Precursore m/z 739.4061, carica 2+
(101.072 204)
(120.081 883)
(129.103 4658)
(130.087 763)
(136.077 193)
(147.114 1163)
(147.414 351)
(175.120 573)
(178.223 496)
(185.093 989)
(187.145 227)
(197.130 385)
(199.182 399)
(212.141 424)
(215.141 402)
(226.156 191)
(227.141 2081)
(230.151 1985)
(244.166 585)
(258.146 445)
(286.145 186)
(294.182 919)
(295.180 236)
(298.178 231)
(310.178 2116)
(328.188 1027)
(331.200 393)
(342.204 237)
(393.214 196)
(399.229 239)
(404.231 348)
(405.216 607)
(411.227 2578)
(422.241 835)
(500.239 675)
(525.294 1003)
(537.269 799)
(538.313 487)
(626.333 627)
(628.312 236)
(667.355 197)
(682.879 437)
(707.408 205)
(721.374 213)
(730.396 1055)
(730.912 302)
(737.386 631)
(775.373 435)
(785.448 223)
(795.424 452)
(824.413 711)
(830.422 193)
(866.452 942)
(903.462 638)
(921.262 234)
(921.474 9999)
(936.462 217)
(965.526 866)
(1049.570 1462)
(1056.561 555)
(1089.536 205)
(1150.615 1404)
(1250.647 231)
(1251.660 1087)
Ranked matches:
- [Acetyl]-ALTTKPSSLDQFK (0.85)
- anything else (0.15)
Modified residues: acetylation on the N-terminus
Calculated mass: 1476.7824 Da
Backbone bonds with an ion: 11 of 12
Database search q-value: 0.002
Annotation: 921.474 y8; 129.103 y1-H2O; 411.227 b4-H2O; 310.178 b3-H2O; 227.141 b2; 230.151 TK internal; 1049.570 y9; 1150.615 y10; 147.114 y1; 1251.660 y11; 730.396 prec-H2O(2+); 328.188 b3; 525.294 y9(2+); 185.093 PS internal; 294.182 y2; 120.081 immonium F; 422.241 y3; 537.269 y4; 130.087 y1-NH3; 824.413 y7; 500.239 PSSLD internal; 903.462 y8-H2O; 737.386 y6; 626.333 y11(2+); 405.216 y3-NH3; 1056.561 b10; 682.879 y12(2+); 212.141 TK-H2O internal; 215.141 LT internal; 331.200 TTK internal; 197.130 LT-H2O internal; 404.231 y3-H2O; 295.180 y2 isotope; 187.145 LT-CO internal; 101.072 immonium Q; 226.156 KP internal

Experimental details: Sample details: run type: standard; material: synthetic tryptic peptide pool. Peptides were fragmented with HCD and the spectra were recorded on Orbitrap Fusion ETD. Source: synthetic peptides.